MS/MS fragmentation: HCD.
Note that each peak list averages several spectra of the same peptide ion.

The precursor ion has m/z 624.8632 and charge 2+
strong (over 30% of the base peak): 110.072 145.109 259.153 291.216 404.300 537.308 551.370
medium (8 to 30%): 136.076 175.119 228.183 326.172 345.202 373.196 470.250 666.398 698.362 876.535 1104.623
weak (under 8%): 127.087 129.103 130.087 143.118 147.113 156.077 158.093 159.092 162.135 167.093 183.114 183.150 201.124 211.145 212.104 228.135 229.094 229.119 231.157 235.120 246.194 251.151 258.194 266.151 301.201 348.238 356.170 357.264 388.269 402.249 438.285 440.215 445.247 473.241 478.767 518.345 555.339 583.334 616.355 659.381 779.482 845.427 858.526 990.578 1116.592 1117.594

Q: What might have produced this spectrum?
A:
  (+144.10)-NNPLDFLK(+144.10), probability 0.99

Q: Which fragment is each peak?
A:
| m/z | ion |
|---|---|
| 291.216 | y1 |
| 404.300 | y2 |
| 551.370 | y3 |
| 666.398 | y4 |
| 779.482 | y5 |
| 876.535 | y6 |
| 990.578 | y7 |
| 259.153 | b1 |
| 373.196 | b2 |
| 470.250 | b3 |
| 583.334 | b4 |
| 698.362 | b5 |
| 845.427 | b6 |
| 858.526 | y6-H2O |
| 356.170 | b2-NH3 |
| 231.157 | a1 |
| 345.202 | a2 |
| 555.339 | a4 |
| 616.355 | parent-NH3^2 |
| 183.150 | int(PL-CO) |
| 201.124 | int(LD-CO) |
| 211.145 | int(PL) |
| 212.104 | int(NP) |
| 229.119 | int(LD) |
| 326.172 | int(PLD) |
| 440.215 | int(NPLD) |
| 473.241 | int(PLDF) |
| 145.109 | intact tag |

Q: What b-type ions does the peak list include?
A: b1, b2, b3, b4, b5 and b6.

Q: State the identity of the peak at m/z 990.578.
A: m/z: 990.578 | Ion: y7 | Description: the last 7 residues (NPLDFLK), charge 1+

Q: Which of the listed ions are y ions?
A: y1, y2, y3, y4, y5, y6 and y7.